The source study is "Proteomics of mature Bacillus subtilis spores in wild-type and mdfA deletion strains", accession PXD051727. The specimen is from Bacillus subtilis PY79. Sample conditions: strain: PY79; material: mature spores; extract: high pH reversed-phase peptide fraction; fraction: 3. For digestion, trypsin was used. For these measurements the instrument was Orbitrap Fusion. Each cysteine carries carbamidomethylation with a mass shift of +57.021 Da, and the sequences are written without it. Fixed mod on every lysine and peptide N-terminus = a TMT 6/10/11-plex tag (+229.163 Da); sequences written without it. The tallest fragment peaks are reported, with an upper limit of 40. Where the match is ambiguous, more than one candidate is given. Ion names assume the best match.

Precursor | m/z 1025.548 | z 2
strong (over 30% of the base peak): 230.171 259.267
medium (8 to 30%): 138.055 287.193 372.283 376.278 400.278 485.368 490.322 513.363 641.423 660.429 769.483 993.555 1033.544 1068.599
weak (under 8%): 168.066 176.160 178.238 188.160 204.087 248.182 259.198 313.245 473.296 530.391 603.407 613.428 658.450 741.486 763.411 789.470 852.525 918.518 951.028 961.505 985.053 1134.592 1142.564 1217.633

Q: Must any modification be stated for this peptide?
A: Yes - oxidation on M6.

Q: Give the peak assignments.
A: tag ion = 230.171 | a1 = 259.198 | b1 = 287.193 | a2 = 372.283 | y1 = 376.278 | b2 = 400.278 | y2-NH3 = 473.296 | a3 = 485.368 | y2 = 490.322 | b3 = 513.363 | y3 = 603.407 | a4 = 613.428 | b4 = 641.423 | y4 = 660.429 | a5 = 741.486 | b5 = 769.483 | y5 = 789.470 | b6-CH4SO = 852.525 | y6 = 918.518 | parent-CH4SO++ = 993.555 | y7 = 1033.544 | b8-CH4SO = 1068.599 | y8 = 1134.592 | y9-CH4SO = 1217.633

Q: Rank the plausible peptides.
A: GLIQQM[+15.9949]TDEEGLNK
Estimated confidence: high
Other candidates: -

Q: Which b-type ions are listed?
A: b1, b2, b3, b4 and b5.

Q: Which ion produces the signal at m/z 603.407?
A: m/z 603.407 = y3; the last 3 residues (LNK), charge 1+.

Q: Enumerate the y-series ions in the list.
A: y1, y2, y3, y4, y5, y6, y7 and y8.